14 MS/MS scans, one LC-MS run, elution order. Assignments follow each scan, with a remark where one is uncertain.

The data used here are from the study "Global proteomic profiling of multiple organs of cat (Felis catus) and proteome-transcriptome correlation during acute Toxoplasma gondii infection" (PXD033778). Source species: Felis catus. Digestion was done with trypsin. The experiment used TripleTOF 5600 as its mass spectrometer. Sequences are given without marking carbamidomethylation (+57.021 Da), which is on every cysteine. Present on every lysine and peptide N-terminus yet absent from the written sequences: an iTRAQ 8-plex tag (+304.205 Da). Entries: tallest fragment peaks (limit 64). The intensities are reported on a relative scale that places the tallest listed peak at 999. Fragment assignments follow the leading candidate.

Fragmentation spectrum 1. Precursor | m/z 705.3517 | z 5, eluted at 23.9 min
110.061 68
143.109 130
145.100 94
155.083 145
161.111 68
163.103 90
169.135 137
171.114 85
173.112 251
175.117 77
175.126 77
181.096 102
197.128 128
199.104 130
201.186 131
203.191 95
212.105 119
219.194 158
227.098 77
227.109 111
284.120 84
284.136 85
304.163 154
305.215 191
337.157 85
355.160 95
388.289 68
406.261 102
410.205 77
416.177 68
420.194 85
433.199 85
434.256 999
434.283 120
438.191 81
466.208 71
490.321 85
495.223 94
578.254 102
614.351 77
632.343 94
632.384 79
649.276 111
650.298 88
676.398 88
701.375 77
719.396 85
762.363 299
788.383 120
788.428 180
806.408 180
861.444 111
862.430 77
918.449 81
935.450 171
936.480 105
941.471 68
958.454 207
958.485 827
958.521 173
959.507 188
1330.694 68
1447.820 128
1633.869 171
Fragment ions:
175.117 → y1 +R
304.163 → y2 +E
433.199 → y3 +E
649.276 → y5 +SE
762.363 → y6 +L
861.444 → y7 +V
958.485 → y8 +P
1447.820 → y10 +GK
1633.869 → y12 +GE
434.256 → b1 +E
719.396 → b4 +PTS
806.408 → b5 +S
935.450 → b6 +E
416.177 → y3-NH3
941.471 → y8-NH3
614.351 → b3-H2O
701.375 → b4-H2O
406.261 → a1
155.083 → internal-PG
169.135 → internal-PV-CO
197.128 → internal-PV
212.105 → internal-PGG
495.223 → internal-PGGPEG
676.398 → internal-GEGK
305.215 → whole tag
Candidates:
- EPTSSEPGGPEGTSSNAGEGKPVLSEEER 90%
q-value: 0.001
From protein: UBX domain protein 1 (UBXN1, A0ABI8ARQ3)

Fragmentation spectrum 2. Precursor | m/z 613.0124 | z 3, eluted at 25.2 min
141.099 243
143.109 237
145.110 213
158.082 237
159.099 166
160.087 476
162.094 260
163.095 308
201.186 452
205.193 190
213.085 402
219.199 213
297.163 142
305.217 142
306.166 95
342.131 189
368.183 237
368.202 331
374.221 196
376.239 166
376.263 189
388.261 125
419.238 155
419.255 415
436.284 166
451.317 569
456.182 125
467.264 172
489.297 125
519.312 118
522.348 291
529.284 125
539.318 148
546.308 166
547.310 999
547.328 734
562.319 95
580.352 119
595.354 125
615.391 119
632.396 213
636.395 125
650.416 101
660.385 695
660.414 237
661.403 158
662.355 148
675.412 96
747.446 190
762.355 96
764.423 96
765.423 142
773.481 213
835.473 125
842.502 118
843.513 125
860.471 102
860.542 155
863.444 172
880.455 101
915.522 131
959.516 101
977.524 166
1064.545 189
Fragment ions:
451.317 → y1 +K
522.348 → y2 +A
636.395 → y3 +N
765.423 → y4 +E
880.455 → y5 +D
977.524 → y6 +P
1064.545 → y7 +S
419.255 → b1 +N
547.310 → b2 +Q
660.385 → b3 +L
773.481 → b4 +L
374.221 → y4-H2O^2
863.444 → y5-NH3
959.516 → y6-H2O
842.502 → b5-H2O
519.312 → a2
632.396 → a3
Candidates:
- NQLLSPDENAK 99%
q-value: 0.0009
From protein: Tyrosine-protein phosphatase non-receptor type (PTPN6, A0ABI7YN24)

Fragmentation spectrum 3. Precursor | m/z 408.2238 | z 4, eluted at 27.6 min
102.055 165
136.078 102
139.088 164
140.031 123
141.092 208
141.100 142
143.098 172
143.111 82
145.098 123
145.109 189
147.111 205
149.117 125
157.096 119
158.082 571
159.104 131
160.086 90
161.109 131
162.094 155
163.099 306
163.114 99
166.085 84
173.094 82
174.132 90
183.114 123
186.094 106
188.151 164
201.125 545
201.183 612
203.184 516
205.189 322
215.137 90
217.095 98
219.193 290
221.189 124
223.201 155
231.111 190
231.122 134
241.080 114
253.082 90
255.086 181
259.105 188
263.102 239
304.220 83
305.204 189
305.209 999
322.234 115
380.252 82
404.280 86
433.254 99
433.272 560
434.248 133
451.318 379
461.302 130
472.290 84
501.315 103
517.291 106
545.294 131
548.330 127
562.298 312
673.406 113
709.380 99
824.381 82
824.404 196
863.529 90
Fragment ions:
451.318 → y1 +K
433.272 → b1 +Q
548.330 → y2-NH3
102.055 → imm E
Candidates:
- QQFDLENK 80%
- something else 20%

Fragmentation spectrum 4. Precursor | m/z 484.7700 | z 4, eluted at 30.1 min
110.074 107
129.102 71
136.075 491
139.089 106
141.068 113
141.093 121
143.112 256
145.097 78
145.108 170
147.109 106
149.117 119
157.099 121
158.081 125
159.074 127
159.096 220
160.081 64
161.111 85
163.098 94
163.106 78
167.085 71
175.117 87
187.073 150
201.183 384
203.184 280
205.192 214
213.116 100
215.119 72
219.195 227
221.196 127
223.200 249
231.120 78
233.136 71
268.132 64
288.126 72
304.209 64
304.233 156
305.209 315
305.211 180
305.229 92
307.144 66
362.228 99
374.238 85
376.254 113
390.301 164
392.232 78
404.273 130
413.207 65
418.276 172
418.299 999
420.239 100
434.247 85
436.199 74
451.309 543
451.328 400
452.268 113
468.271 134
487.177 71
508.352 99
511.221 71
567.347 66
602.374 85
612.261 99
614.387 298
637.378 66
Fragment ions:
614.387 → y2 +YK
418.299 → b1 +L
602.374 → b3 +PS
390.301 → a1
136.075 → imm Y
305.211 → whole tag
Candidates:
- LPSTGEGTQFYK 90%
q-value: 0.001
From protein: heme oxygenase (biliverdin-producing) (HMOX2, A0ABI7WGS2)

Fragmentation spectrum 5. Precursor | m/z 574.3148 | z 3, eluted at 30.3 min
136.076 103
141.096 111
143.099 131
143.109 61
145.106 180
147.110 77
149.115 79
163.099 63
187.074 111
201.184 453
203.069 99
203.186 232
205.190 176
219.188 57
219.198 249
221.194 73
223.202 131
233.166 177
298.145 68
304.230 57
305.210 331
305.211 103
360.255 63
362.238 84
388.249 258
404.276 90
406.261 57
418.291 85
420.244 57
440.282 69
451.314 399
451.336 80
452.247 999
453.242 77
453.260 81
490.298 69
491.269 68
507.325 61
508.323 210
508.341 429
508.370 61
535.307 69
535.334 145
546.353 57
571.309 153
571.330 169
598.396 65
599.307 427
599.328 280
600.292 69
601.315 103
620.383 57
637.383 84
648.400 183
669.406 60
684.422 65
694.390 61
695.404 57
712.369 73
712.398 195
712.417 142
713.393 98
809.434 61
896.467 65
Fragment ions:
451.314 → y1 +K
508.341 → y2 +G
637.383 → y3 +E
694.390 → y4 +G
809.434 → y5 +D
896.467 → y6 +S
452.247 → b1 +M[Oxidation]
599.307 → b2 +F
712.398 → b3 +I
648.400 → b3-CH4SO
571.330 → a2
305.211 → whole tag
Candidates:
- M[Oxidation]FILSDGEGK 99%
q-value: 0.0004
From protein: Replication protein A3 (RPA3, A0ABI7WGD0)

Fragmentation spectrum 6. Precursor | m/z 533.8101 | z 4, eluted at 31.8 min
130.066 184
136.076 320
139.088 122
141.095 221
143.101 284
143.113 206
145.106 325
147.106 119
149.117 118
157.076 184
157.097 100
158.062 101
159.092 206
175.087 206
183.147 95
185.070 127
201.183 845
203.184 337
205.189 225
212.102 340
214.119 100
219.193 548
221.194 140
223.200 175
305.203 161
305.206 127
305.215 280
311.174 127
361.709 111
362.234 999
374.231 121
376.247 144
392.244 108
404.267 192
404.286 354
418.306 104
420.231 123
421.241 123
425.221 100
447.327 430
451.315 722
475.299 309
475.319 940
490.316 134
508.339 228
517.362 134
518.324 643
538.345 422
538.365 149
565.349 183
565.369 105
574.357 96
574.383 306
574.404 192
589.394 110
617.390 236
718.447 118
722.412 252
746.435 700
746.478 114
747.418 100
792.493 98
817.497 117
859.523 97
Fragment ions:
451.315 → y1 +K
508.339 → y2 +G
565.369 → y3 +G
792.493 → y6 +GGL
404.286 → b1 +V
518.324 → b2 +N
617.390 → b3 +V
746.435 → b4 +E
718.447 → y5-NH3
589.394 → a3
214.119 → internal-VGG
311.174 → internal-PNV
305.215 → whole tag
Candidates:
- VNVEAPNVNVGGLGGK 99%
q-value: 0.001
From protein: AHNAK nucleoprotein (AHNAK, A0ABI8ARF9)

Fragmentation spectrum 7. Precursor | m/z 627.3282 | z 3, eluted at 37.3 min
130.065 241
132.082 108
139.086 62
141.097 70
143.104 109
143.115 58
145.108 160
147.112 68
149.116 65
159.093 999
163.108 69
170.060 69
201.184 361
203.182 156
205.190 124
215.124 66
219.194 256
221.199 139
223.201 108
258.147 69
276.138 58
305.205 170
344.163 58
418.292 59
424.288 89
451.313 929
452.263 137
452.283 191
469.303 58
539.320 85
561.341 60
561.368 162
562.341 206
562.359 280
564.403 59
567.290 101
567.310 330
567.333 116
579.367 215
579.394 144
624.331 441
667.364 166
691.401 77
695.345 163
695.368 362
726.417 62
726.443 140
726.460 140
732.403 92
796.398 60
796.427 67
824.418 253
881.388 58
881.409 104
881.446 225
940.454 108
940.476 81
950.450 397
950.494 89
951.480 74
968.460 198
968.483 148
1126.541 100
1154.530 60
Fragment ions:
451.313 → y1 +K
579.367 → y2 +Q
726.443 → y3 +F
452.283 → b1 +F
567.310 → b2 +D
624.331 → b3 +G
695.368 → b4 +A
824.418 → b5 +E
881.446 → b6 +G
968.460 → b7 +S
1154.530 → b8 +W
561.368 → y2-H2O
562.359 → y2-NH3
950.450 → b7-H2O
424.288 → a1
539.320 → a2
940.476 → a7
159.093 → imm W
Candidates:
- FDGAEGSWFQK 99%
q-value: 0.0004
From protein: Rho guanine nucleotide exchange factor 1 (ARHGEF1, A0ABI7ZHQ3)

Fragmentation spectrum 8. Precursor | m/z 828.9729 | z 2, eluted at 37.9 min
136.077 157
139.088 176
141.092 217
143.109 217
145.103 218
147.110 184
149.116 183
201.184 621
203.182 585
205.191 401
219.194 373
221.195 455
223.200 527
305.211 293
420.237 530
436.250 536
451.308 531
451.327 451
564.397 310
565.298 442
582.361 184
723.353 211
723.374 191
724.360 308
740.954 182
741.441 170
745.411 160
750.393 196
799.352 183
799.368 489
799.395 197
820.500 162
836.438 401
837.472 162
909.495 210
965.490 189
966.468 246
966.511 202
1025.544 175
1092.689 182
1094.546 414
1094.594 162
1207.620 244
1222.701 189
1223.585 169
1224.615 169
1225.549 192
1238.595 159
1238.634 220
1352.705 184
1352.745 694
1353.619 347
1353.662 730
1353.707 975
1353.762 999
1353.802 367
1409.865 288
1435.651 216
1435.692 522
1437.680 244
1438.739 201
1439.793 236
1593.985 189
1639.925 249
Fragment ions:
451.327 → y1 +K
564.397 → y2 +L
436.250 → b1 +M
565.298 → b2 +E
723.374 → b4 +SA
836.438 → b5 +L
965.490 → b6 +E
305.211 → whole tag
Candidates:
- MESALEQLK 90%
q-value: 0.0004
From protein: Transaldolase (TALDO1, A0ABI7W701)

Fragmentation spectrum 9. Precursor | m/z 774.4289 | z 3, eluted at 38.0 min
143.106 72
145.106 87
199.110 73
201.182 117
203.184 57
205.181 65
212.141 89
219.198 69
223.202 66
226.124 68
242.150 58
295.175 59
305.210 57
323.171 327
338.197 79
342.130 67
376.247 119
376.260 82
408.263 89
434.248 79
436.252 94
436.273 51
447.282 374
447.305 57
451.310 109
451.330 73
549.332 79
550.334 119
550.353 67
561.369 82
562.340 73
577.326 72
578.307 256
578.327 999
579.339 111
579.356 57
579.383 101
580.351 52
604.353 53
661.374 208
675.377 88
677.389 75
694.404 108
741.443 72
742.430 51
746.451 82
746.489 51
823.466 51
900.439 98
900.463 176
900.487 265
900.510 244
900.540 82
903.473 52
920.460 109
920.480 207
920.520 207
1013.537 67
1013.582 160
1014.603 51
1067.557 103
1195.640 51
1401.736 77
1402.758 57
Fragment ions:
451.310 → y1 +K
579.383 → y2 +Q
694.404 → y3 +D
1067.557 → y6 +FPE
1195.640 → y7 +Q
376.247 → b1 +A
447.282 → b2 +A
578.327 → b3 +M
675.377 → b4 +P
900.487 → b6 +PQ
1013.582 → b7 +I
562.340 → y2-NH3
677.389 → y3-NH3
903.473 → y5-NH3
550.334 → a3
323.171 → internal-PPQ
342.130 → internal-PED
436.252 → internal-PPQI
305.210 → whole tag
Candidates:
- AAMPPQIIQFPEDQK 99%
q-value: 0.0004
From protein: Myosin light chain kinase, smooth muscle (MYLK, A0ABI7XV90)

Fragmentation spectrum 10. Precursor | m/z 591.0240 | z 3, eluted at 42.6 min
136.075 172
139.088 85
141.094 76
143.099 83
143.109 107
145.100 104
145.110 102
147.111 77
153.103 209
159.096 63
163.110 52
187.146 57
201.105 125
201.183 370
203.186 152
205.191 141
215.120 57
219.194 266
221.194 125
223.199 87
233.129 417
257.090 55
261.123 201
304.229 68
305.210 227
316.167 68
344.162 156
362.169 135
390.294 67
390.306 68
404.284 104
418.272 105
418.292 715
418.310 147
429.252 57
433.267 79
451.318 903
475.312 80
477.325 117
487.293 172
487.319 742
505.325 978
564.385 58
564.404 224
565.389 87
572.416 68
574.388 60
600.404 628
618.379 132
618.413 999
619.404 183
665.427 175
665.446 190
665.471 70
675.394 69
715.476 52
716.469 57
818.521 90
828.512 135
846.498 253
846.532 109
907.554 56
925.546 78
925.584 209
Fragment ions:
451.318 → y1 +K
564.404 → y2 +L
665.446 → y3 +T
828.512 → y4 +Y
925.584 → y5 +P
418.292 → b1 +L
505.325 → b2 +S
618.413 → b3 +I
715.476 → b4 +P
846.498 → b5 +M
907.554 → y5-H2O
487.319 → b2-H2O
600.404 → b3-H2O
925.546 → b6-H2O
390.306 → a1
477.325 → a2
233.129 → internal-PY-CO
261.123 → internal-PY
344.162 → internal-PYT-H2O
362.169 → internal-PYT
136.075 → imm Y
305.210 → whole tag
Candidates:
- LSIPMPYTLK 99%
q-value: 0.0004
From protein: Neutrophil cytosolic factor 2 (NCF2, A0ABI7WDA0)

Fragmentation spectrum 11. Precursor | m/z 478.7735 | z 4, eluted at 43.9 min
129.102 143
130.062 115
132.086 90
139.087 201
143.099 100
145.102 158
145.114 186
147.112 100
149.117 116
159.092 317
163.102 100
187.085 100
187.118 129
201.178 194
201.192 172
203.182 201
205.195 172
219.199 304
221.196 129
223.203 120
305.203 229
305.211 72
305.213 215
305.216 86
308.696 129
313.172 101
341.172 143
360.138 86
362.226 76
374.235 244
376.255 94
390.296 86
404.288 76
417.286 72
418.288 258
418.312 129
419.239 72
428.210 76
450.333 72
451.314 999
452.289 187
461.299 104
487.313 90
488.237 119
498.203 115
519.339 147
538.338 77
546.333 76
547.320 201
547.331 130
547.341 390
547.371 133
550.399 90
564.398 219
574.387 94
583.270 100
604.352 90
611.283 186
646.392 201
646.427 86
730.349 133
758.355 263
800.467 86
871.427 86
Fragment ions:
451.314 → y1 +K
547.341 → b2 +IE
800.467 → b5 +VPG
390.296 → a1
519.339 → a2
159.092 → imm W
305.213 → whole tag
Candidates:
- IEVPGWFNDVK 90%
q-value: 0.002
From protein: Ig-like domain-containing protein (TIMD4, A0ABI7WTP5)

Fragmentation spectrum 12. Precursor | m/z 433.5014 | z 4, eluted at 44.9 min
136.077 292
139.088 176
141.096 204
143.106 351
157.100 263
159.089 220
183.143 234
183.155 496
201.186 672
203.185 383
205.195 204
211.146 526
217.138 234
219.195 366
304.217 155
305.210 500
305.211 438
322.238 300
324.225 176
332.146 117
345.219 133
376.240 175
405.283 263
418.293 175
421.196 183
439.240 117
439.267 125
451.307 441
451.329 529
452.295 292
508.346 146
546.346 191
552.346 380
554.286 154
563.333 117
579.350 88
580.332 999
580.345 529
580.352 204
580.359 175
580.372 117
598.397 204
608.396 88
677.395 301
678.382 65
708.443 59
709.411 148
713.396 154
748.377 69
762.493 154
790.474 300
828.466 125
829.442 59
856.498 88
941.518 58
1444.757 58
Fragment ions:
598.397 → y2 +FK
941.518 → y5 +LDD
580.345 → b2 +QF
677.395 → b3 +P
790.474 → b4 +I
405.283 → a1
552.346 → a2
305.211 → whole tag
Candidates:
- QFPILDDFK 90%
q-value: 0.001
From protein: Serpin domain-containing protein (SERPIND1, A0ABI8AET7)

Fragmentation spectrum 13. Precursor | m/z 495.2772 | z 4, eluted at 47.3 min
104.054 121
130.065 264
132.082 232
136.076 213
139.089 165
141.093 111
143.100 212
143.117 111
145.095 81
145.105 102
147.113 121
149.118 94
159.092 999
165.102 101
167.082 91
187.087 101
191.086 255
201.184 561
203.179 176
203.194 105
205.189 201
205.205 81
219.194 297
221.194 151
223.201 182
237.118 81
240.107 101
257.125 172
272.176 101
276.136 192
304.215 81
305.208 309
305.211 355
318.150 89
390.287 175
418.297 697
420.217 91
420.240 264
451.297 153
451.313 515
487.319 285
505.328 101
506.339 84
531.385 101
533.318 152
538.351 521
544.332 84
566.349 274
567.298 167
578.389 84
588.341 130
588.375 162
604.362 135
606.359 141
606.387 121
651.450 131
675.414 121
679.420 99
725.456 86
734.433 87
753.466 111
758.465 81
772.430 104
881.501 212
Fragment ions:
451.313 → y1 +K
566.349 → y2 +D
679.420 → y3 +L
418.297 → b1 +I
675.414 → b3 +WA
758.465 → b4-H2O
104.054 → imm M
136.076 → imm Y
159.092 → imm W
305.211 → whole tag
Candidates:
- IWATYQTMLDK 99%
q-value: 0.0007
From protein: Thrombospondin-like N-terminal domain-containing protein (COL18A1, A0ABI7ZPG2)

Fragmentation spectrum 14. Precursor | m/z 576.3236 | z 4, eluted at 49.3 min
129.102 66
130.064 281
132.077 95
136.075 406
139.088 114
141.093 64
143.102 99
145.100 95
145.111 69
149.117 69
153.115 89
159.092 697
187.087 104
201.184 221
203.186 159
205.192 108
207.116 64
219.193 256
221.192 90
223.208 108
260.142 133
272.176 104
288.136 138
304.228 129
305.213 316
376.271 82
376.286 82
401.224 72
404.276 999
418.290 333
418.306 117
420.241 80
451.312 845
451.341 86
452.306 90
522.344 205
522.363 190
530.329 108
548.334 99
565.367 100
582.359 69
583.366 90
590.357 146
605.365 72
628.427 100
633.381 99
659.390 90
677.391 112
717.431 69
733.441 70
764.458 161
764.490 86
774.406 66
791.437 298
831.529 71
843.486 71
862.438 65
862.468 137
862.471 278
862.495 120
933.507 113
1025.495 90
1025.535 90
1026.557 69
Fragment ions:
451.312 → y1 +K
522.363 → y2 +A
764.458 → y4 +NQ
404.276 → b1 +V
590.357 → b2 +W
677.391 → b3 +S
791.437 → b4 +N
862.471 → b5 +A
1025.535 → b6 +Y
633.381 → y3-NH3
659.390 → b3-H2O
774.406 → b4-NH3
376.286 → a1
288.136 → internal-TW
136.075 → imm Y
159.092 → imm W
305.213 → whole tag
Candidates:
- VWSNAYLTWLNQAK 99%
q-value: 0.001
From protein: NAD(P)(+)--arginine ADP-ribosyltransferase (ART4, A0ABI7ZUT4)